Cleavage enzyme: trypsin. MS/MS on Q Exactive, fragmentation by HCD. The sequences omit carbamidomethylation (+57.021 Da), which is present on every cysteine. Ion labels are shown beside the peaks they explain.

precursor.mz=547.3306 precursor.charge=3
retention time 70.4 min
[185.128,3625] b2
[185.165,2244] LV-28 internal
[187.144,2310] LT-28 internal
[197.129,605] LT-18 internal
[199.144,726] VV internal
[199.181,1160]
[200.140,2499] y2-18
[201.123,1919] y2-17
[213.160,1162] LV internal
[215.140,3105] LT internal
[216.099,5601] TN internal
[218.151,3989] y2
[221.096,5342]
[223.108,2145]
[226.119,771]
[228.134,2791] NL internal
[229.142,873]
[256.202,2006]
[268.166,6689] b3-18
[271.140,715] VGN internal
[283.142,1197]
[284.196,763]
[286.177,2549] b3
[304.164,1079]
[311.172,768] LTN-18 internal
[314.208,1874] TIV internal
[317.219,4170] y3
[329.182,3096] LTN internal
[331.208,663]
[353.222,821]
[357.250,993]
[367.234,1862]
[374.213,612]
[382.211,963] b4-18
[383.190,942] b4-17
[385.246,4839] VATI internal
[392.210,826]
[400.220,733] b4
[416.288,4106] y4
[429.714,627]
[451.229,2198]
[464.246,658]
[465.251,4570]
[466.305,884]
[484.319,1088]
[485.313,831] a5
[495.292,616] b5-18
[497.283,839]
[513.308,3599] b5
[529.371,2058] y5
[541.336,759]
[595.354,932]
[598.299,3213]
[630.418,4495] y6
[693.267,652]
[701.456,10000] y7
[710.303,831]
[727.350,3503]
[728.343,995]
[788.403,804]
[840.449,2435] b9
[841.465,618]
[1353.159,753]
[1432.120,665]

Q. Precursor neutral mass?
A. (m/z − 1.00728) × 3 = 1638.970 Da.

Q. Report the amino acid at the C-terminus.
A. Lysine, symbol K.

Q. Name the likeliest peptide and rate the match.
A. ALTNLVGNGVATIVVAK (99%)

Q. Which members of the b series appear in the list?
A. b2, b3, b4, b5 and b9.